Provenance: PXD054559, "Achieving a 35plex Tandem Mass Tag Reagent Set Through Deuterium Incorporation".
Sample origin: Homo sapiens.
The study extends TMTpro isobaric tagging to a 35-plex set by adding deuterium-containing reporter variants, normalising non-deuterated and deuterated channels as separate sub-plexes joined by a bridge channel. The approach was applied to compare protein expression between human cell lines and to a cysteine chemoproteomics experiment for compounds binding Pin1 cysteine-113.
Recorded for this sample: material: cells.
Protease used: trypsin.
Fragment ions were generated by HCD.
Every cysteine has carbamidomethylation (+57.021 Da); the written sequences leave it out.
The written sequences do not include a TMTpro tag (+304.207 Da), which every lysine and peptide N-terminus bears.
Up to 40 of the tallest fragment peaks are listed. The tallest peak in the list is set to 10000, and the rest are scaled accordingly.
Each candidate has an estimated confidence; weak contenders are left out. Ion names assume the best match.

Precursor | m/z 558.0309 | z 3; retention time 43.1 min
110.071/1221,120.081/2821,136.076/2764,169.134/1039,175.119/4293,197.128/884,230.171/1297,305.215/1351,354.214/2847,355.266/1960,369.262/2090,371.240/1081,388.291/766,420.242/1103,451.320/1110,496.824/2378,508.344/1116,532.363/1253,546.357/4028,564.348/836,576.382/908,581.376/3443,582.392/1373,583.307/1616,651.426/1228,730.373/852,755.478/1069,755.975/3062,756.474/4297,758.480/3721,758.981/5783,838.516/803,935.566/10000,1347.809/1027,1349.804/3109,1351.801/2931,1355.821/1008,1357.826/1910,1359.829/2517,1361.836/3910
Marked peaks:
935.566 → y9
175.119 → y1
546.357 → b5++
581.376 → y5
354.214 → y3-NH3
496.824 → b4++
369.262 → b1++
305.215 → cleaved tag
651.426 → b7++
371.240 → y3
564.348 → y5-NH3
838.516 → y8
Plausible peptides:
1. KPSAVPLPVR (confidence 99%)
Mods: only the fixed ones; Formula: C65[13C]14H136N16[15N]4O18; Calculated mass: 1671.0693 Da; Matched intensity: 38%; Bonds covered: 6 of 9; From protein: Small ribosomal subunit protein mS35 (MRPS35, P82673); Species: Homo sapiens; Measured neutral mass: 1671.071 Da; Stretches of unproven order: S3-A4, P6-L7, P8-V9